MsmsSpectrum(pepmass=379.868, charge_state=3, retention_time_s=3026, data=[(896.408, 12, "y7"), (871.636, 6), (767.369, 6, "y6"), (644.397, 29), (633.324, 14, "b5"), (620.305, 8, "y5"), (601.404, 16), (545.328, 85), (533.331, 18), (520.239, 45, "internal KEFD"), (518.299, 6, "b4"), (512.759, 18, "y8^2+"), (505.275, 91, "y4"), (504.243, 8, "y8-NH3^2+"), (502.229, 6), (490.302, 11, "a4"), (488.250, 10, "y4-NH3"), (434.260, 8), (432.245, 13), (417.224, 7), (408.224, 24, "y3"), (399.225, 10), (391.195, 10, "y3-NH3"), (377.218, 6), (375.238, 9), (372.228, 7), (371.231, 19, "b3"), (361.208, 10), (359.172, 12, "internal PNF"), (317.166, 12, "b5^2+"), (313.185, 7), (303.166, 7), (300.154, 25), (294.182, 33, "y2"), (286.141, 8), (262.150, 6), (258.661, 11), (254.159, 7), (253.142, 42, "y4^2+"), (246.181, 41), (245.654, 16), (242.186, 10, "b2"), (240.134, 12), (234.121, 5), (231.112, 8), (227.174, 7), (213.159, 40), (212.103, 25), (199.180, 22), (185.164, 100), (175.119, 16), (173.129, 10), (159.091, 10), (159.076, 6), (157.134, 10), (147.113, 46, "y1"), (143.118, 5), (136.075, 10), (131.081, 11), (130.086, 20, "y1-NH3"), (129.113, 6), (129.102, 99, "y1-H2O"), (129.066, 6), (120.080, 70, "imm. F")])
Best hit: IKEFDPNFK (99%)
Mods: none; Formula: C54H80N12O15; Calculated mass: 1136.5866 Da; Explained intensity: 48%
Likely interfering peptide: IVIADVK [z=2] - b2 213.159, y2 246.181, y3 361.208, y4 432.245, y5 545.328, y6 644.397

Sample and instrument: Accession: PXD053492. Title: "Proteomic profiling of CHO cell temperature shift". The sample was obtained from Cricetulus griseus. Sample details: strain: CHO-K1 (monoclonal antibody producing); material: cells; medium: SFM-II; treatment: 37 °C (no shift). Peptides were produced with trypsin as the protease. Note that the data were acquired on Orbitrap Eclipse with HCD fragmentation.